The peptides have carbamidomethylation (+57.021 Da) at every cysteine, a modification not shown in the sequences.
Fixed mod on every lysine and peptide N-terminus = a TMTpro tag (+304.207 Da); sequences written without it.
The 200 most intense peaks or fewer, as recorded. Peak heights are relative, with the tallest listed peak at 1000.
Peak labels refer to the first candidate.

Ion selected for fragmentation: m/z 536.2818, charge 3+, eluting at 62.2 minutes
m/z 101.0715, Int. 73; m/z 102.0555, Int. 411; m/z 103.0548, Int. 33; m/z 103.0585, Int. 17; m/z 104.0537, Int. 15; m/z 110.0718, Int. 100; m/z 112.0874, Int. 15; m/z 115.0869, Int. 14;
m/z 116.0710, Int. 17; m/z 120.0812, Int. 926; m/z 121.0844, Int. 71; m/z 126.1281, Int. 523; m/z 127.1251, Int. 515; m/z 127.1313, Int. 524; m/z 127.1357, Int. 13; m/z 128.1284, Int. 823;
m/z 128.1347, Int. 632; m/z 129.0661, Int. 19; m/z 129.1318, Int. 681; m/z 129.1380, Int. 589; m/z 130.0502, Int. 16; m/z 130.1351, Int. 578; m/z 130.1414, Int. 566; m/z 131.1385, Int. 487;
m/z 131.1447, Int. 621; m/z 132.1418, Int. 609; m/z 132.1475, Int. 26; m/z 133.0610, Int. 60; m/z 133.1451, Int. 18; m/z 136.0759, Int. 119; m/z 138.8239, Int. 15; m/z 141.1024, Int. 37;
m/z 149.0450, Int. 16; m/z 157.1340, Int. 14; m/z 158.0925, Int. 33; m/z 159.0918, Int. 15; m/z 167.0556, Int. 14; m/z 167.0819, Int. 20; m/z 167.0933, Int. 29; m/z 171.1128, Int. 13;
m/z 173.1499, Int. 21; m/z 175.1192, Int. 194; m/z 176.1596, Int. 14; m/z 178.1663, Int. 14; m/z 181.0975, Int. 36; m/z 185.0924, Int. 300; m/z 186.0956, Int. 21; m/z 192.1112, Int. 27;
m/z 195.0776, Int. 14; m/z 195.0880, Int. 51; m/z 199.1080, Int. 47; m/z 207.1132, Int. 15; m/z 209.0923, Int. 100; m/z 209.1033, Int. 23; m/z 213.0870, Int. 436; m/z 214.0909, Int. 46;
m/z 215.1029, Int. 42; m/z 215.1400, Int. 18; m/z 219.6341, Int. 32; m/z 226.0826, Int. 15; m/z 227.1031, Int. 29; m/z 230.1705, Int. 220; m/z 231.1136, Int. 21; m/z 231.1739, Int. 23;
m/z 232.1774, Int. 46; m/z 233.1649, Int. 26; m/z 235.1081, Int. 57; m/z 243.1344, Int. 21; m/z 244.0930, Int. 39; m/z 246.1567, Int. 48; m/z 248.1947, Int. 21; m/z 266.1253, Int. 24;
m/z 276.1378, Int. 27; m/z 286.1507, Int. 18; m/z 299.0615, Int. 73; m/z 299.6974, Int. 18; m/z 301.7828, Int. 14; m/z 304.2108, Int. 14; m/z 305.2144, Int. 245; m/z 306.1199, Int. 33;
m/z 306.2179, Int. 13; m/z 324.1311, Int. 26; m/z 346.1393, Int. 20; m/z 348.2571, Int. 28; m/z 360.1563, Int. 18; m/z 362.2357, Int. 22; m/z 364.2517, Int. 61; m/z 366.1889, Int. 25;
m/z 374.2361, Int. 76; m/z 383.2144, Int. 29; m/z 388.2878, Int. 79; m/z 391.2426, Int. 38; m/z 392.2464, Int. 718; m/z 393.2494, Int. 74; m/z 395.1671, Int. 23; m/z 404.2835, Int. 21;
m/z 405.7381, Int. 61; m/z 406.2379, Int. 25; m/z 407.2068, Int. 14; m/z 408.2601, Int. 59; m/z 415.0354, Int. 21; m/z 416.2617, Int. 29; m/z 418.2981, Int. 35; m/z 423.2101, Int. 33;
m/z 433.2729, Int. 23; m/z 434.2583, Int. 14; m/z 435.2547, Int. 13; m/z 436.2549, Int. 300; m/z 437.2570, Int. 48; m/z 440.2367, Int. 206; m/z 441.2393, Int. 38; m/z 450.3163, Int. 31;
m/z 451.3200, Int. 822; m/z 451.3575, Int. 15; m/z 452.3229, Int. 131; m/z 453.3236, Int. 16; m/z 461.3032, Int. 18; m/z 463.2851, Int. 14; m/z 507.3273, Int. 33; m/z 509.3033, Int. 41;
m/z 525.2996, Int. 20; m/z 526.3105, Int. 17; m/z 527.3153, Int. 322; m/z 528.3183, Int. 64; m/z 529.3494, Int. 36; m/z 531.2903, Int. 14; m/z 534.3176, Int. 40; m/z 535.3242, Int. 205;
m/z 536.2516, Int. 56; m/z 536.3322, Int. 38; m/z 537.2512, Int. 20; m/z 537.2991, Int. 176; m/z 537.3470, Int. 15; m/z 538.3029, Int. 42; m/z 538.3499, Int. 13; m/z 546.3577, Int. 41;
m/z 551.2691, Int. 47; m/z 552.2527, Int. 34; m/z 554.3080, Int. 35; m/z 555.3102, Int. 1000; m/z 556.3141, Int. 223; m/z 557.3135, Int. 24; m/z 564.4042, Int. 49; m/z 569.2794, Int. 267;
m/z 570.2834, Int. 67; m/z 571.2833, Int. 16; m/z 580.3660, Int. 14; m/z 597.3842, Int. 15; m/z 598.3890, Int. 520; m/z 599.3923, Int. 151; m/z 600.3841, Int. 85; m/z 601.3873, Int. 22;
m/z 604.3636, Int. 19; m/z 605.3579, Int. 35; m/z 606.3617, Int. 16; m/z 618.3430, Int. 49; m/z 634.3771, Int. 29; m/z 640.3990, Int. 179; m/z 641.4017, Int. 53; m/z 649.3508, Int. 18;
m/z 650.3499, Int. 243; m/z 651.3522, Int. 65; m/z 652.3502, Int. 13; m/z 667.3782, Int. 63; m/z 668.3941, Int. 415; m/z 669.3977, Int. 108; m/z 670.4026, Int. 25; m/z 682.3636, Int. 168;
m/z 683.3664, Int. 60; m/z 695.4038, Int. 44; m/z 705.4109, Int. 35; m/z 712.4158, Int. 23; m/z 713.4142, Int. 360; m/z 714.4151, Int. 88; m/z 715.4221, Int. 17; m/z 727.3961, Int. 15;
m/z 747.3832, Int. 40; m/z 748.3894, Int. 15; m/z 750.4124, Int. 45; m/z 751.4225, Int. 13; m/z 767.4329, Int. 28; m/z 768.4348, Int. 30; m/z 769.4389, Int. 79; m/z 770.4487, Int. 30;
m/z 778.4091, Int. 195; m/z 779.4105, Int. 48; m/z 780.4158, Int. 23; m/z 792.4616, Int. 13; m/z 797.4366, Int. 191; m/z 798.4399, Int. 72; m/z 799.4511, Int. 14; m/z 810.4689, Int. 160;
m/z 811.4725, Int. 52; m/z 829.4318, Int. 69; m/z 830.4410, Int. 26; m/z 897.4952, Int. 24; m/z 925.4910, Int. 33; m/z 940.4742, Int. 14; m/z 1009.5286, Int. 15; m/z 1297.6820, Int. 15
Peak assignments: imm(Q) at 101.0715; imm(E) at 102.0555; imm(E) iso1 at 103.0585; imm(M) at 104.0537; imm(H) at 110.0718; imm(R-NH3) at 112.0874; imm(F) at 120.0812; imm(F) iso1 at 121.0844; reporter ion at 126.1281; reporter ion at 127.1251; reporter ion at 127.1313; reporter ion at 127.1357; reporter ion at 128.1284; reporter ion at 128.1347; reporter ion at 129.1318; reporter ion at 129.1380; reporter ion at 130.1351; reporter ion at 130.1414; reporter ion at 131.1385; reporter ion at 131.1447; reporter ion at 132.1418; reporter ion at 132.1475; reporter ion at 133.1451; y1-NH3 at 158.0925; y1 at 175.1192; y3(2+) at 192.1112; y2 at 246.1567; internal-GHA at 266.1253; y5-H2O(2+) at 276.1378; whole tag at 305.2144; internal-EGH-H2O at 306.1199; whole tag iso1 at 306.2179; internal-EGH at 324.1311; y3-NH3 at 366.1889; y3 at 383.2144; internal-EGHA at 395.1671; a1 at 408.2601; y4-NH3 at 423.2101; b1 at 436.2549; b1 iso1 at 437.2570; y4 at 440.2367; y4 iso1 at 441.2393; a2 at 507.3273; y5-H2O at 551.2691; y5-NH3 at 552.2527; y5 at 569.2794; y5 iso1 at 570.2834; y5 iso2 at 571.2833; b3 at 650.3499; b3 iso1 at 651.3522; b3 iso2 at 652.3502; y6 at 682.3636; y6 iso1 at 683.3664; a4 at 750.4124; a4 iso1 at 751.4225; b4 at 778.4091; b4 iso1 at 779.4105; b4 iso2 at 780.4158; y7 at 829.4318; y7 iso1 at 830.4410
Proposed peptide: MVDQFIEGHAR
Posterior probability: 0.99
Modifications: only the fixed ones | Elemental formula: C64[13C]7H112N18[15N]2O20S | Calculated mass: 1605.8258 Da | Bond coverage: 9 of 10 | Precursor neutral mass: 1605.824 Da

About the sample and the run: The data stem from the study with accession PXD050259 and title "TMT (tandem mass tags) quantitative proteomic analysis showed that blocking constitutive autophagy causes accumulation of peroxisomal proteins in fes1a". The origin of the sample is Arabidopsis thaliana. Conditions of this sample: material: seedlings; medium: MS solid medium. The proteins underwent trypsin digestion. Spectra were acquired by HCD fragmentation; the instrument was Q Exactive HF.